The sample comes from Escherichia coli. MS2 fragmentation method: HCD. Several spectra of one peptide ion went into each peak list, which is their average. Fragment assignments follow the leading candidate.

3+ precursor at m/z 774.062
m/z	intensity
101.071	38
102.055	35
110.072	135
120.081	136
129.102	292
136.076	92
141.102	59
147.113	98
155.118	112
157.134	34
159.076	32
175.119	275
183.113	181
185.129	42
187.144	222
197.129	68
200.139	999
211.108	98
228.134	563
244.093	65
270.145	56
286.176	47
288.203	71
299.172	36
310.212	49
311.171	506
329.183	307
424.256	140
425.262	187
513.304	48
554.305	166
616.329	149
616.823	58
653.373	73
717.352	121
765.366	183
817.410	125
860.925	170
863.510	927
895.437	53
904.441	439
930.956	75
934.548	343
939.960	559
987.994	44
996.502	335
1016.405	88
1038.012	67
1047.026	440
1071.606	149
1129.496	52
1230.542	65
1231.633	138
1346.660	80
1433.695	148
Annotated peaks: a2 (200.139), y7 (863.510), b2 (228.134), y17++ (939.960), b3-H2O (311.171), y19++ (1047.026), y16++ (904.441), y8 (934.548), y18++ (996.502), b3 (329.183), y1 (175.119), y3 (425.262), y15++ (860.925), y4 (554.305), y9 (1071.606), y12 (1433.695), b4-H2O (424.256), y10 (1231.633), immonium H (110.072), y14++ (817.410), y12++ (717.352), b2-NH3 (211.108), y11 (1346.660), y17-H2O++ (930.956), y5 (653.373), y2 (288.203), y19-H2O++ (1038.012), y16-H2O++ (895.437), internal-PLV (310.212), b5 (513.304), internal-TLA (286.176), y18-NH3++ (987.994), internal-LA (185.129), immonium E (102.055), internal-LA-CO (157.134), internal-AS (159.076)
Candidate: NLTLASSSLSDC[+57.0215]HAPLVEHIR (99%)
Mods: carbamidomethylation on C12 | Molecular formula: C98H162N30O33S | Theoretical neutral mass: 2319.1641 Da | Explained intensity: 80% | Protein's organism: Escherichia coli | Order taken from the database: N1-L2, S8-L9, P15-L16